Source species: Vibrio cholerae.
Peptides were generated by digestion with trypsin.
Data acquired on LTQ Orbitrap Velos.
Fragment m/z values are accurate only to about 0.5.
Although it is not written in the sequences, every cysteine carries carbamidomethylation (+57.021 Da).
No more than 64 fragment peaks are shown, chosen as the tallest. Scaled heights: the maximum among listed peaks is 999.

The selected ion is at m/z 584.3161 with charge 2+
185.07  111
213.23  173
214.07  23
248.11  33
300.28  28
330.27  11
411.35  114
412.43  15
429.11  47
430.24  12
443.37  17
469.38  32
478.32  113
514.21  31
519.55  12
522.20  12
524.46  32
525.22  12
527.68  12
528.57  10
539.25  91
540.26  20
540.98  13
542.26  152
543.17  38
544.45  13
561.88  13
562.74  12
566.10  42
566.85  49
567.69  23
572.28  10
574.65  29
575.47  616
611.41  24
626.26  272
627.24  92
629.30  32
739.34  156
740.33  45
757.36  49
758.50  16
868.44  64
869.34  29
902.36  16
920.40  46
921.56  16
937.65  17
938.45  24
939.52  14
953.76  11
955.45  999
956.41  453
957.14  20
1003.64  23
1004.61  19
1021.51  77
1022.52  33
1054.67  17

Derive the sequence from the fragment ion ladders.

Since the precursor at m/z 584.3161 has charge 2+, its neutral mass is 1166.618 Da.

For the y series, read from the C-terminus and start from water plus a proton (19.018):
y2 248.11: +229.09 = a gap (could be D + N, or K/Q + T, in either order)
y4 539.25: +291.14 = a gap (could be C(+57.02) + M, or K/Q + Y, in either order)
y5 626.26: +87.01 = S
y6 739.34: +113.08 = L/I
y7 868.44: +129.10 = E
y8 955.45: +87.01 = S
From the final y ion to the full peptide (MH+): 212.17 = a gap (could be D + P, or L/I + V, in either order)

b series read N-terminus first; origin at a proton (1.007):
b2 213.23: +212.22 = a gap (could be D + P, or L/I + V, in either order)
b3 300.28: +87.05 = S
b4 429.11: +128.83 = E
b5 542.26: +113.15 = L/I
b6 629.30: +87.04 = S
b7 757.36: +128.06 = K/Q
b8 920.40: +163.04 = Y
b9 1021.51: +101.11 = T
Remaining mass between the last b ion and MH+ - H2O: 128.10 = K/Q

Reading, N- to C-terminus: (212.22 Da)SELS(K/Q)YT(K/Q) (unresolved stretches are given as masses). L = Leu or Ile.

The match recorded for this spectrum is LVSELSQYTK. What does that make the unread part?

The gap of 212.22 is LV, calculated 212.152.
Total: 1166.618 Da calculated, 1166.618 Da from the precursor.

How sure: confident, 99%
Fragment matches: 955.45 = y8 | 575.47 = precursor-H2O 2+ | 956.41 = y8 M+1 | 626.26 = y5 | 213.23 = b2 | 739.34 = y6 | 542.26 = b5 | 411.35 = y3 or b4-H2O | 478.32 = y8 2+ | 185.07 = a2 | 627.24 = y5 M+1 | 539.25 = y4 | 1021.51 = b9 | 868.44 = y7 | 757.36 = b7 | 429.11 = b4 | 920.40 = b8 | 543.17 = b5 M+1 | 248.11 = y2 | 1022.52 = b9 M+1 | 629.30 = b6 | 514.21 = a5 | 869.34 = y7 M+1 | 300.28 = b3 | 611.41 = b6-H2O | 938.45 = y8-NH3 | 540.26 = y4 M+1 | 921.56 = b8 M+1 | 758.50 = b7 M+1 | 939.52 = y8-NH3 M+1 | 430.24 = b4 M+1